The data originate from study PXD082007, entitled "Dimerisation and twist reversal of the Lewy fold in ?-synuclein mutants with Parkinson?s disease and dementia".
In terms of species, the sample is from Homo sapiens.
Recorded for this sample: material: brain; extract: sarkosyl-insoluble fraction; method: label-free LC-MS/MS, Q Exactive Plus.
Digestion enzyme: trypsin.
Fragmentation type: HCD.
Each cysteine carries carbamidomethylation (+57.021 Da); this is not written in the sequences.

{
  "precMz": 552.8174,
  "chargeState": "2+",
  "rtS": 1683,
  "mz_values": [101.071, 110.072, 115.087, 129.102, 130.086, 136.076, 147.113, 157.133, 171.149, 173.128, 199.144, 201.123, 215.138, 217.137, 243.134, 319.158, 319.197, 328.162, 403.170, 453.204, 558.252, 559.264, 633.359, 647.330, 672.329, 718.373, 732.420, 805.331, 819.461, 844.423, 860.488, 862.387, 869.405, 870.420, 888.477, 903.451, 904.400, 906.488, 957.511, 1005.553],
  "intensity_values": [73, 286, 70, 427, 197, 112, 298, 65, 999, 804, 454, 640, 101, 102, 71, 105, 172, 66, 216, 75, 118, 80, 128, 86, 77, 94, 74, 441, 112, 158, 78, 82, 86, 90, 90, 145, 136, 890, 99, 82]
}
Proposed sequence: VVSSVNTVATK, 0.99
PTMs: none | Calculated mass: 1103.6186 Da | Explained intensity: 63% | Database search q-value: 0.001 | From protein: Gamma-synuclein (SNCG, O76070) | Position in protein: 70-80 | Organism: Homo sapiens | Peptide ends: one end was not made by the enzyme
Peak labels: 171.15 is a2 | 906.49 is y9 | 173.13 is TV-CO internal | 201.12 is TV internal | 199.14 is b2 | 129.10 is y1-H2O | 147.11 is y1 | 130.09 is y1-NH3 | 319.20 is y3 | 633.36 is y6 | 819.46 is y8 | 888.48 is y9-H2O | 1005.55 is y10 | 732.42 is y7